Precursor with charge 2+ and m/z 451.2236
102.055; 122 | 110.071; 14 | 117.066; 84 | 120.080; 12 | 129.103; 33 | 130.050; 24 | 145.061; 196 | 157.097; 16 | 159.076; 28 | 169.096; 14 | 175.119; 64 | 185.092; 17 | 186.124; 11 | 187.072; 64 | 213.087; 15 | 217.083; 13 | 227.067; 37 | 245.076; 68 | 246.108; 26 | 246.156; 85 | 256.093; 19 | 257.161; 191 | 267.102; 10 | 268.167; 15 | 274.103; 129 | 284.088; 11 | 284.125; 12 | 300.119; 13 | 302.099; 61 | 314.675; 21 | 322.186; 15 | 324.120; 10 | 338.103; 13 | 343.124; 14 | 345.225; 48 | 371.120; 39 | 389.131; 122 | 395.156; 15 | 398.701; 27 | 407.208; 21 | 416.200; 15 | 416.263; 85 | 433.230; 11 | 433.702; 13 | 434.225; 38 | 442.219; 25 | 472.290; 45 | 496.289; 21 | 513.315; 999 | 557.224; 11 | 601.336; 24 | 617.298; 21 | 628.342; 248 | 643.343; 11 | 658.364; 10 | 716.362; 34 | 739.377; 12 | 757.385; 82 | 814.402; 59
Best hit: SGEDPAVAR
P(correct): 99%
Other candidates: none
Modifications: none
Chemical formula: C36H60N12O15
Error: +2.8 ppm
Bonds covered: 8 of 8
Precursor neutral mass: 900.433 Da
Termini: one end was not made by the enzyme
Residues the ladder does not order: none
Fragment annotation: y5 (513.315); y6 (628.342); b2 (145.061); y5(2+) (257.161); b3 (274.103); b4 (389.131); immonium E (102.055); y4 (416.263); y2 (246.156); a2 (117.066); y7 (757.385); internal ED (245.076); internal GE (187.072); y1 (175.119); internal GED (302.099); y8 (814.402); y3 (345.225); b4-H2O (371.120); internal ED-H2O (227.067); internal GE-CO (159.076); y8-H2O(2+) (398.701); a3 (246.108); precursor-H2O(2+) (442.219); y5-NH3 (496.289); y6(2+) (314.675); b3-H2O (256.093); internal DP-CO (185.092); internal PAV (268.167); internal DP (213.087); internal PA (169.096); internal ED-CO (217.083); internal DPA (284.125); y7-H2O (739.377); internal GED-H2O (284.088); b6 (557.224)

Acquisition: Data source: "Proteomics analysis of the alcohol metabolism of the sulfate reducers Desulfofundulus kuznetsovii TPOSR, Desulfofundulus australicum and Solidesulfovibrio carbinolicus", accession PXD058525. Recorded for this sample: organism: Desulfofundulus kuznetsovii; strain: TPOSR; material: cells; genotype: wild type; treatment: electron donor: butanol; dose: 5 mM; medium: sulfate basal medium with cobalt and vitamin B12; time: mid-exponential phase; setting: 55 °C. The enzyme used for digestion was trypsin. Fragmentation by HCD; spectra measured on Orbitrap Exploris 480.